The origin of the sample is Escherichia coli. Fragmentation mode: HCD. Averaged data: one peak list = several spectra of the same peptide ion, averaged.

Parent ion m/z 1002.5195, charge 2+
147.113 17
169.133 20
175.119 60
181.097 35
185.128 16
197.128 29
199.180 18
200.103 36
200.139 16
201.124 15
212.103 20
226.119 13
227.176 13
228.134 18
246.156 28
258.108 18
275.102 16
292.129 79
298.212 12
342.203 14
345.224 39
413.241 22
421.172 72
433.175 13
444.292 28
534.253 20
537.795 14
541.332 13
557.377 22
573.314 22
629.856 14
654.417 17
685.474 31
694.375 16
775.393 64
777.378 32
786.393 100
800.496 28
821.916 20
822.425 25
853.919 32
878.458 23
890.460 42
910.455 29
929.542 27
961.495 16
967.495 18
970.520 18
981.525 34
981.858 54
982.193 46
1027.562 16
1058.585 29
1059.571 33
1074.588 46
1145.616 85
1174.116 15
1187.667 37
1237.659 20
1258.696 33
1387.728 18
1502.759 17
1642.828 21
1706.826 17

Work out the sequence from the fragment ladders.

For precursor m/z 1002.5195 and charge 2+: neutral mass 2003.024 Da.

y series, read from the C-terminus, starting from water plus a proton (19.018):
y1 175.119: +156.101 = R
y2 246.156: +71.037 = A
y3 345.224: +99.068 = V
y4 444.292: +99.068 = V
y5 557.377: +113.085 = L/I
y6 685.474: +128.097 = K
y7 800.496: +115.022 = D
y8 929.542: +129.046 = E
y9 1058.585: +129.043 = E
y10 1145.616: +87.031 = S
y11 1258.696: +113.080 = L/I
y13 1502.759: +244.063 = a gap consistent with D + E
y15 1706.826: +204.067 = a gap consistent with C + T, or G + M(+15.99)
Whole peptide (MH+) minus the last y ion: 297.21 = residues not identified by this step

From a start of one proton (1.007), the b ions read from the N-terminal end:
b2 185.128: +184.121 = a gap consistent with A + L/I
b3 298.212: +113.084 = L/I

That gives [184.121]L[204.067][244.063]LSEEDKLVVAR; these steps do not settle the rest. L is written for L/I.

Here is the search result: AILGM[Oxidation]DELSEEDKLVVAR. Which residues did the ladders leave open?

Gap 184.121 -> AI (184.121)
Gap 204.067 -> GM[Oxidation] (204.057)
Gap 244.063 -> DE (244.070)
Whole peptide: calculated 2003.025 Da, measured 2003.024.

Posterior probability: 0.99
Annotation:
175.119 y1
185.128 b2
246.156 y2
298.212 b3
345.224 y3
433.175 int LGM[Oxidation]D
444.292 y4
557.377 y5
573.314 y10^2
629.856 y11^2
685.474 y6
694.375 y12^2
800.496 y7
821.916 y15-CH4SO^2
822.425 y15-CH4SO^2 isotope
853.919 y15^2
878.458 y16-CH4SO^2
910.455 y16^2
929.542 y8
970.520 p-CH4SO^2
1058.585 y9
1059.571 y9 isotope
1145.616 y10
1258.696 y11
1502.759 y13
1642.828 y15-CH4SO
1706.826 y15